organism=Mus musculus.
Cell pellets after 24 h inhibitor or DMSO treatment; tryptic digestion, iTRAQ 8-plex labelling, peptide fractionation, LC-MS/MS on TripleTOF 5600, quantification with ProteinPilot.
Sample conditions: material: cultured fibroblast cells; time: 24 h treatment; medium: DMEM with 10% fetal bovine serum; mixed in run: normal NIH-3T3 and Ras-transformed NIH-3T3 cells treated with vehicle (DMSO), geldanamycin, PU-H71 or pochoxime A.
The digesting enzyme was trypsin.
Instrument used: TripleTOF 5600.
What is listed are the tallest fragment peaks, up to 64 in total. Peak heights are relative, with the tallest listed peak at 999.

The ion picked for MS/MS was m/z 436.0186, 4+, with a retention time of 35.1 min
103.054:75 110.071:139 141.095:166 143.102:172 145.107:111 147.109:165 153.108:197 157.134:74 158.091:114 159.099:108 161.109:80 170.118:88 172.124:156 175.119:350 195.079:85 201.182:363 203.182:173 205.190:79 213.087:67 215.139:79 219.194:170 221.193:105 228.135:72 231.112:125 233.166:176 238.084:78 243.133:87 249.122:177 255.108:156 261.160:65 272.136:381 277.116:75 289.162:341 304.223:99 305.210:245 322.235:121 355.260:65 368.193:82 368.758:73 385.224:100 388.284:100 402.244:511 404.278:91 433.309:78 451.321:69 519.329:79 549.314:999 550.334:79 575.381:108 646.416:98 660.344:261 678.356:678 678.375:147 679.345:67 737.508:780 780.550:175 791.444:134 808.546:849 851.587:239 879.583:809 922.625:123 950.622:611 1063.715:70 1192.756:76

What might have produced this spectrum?
* (+304.21)-K(+304.21)AAALEFLNR: 0.99

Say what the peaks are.
549.31 -> y4, 808.55 -> b2, 879.58 -> b3, 737.51 -> b1, 678.36 -> y5, 950.62 -> b4, 402.24 -> y3, 272.14 -> y2-NH3, 175.12 -> y1, 289.16 -> y2, 660.34 -> y5-H2O, 305.21 -> tag ion, 851.59 -> a3, 249.12 -> internal EF-CO, 233.17 -> internal FL-CO, 780.55 -> a2, 791.44 -> y6, 922.63 -> a4, 158.09 -> y1-NH3, 385.22 -> y3-NH3, 243.13 -> internal LE, 215.14 -> internal LE-CO, 1192.76 -> b6, 277.12 -> internal EF, 228.14 -> internal LN, 1063.72 -> b5, 261.16 -> internal FL

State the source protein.
Stress-induced-phosphoprotein 1 (Stip1, Q60864), residues 78 to 87.

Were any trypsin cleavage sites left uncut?
missed=1; after K1.

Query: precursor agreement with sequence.
By calculation the m/z is 436.0200, which means an error of -3.1 ppm.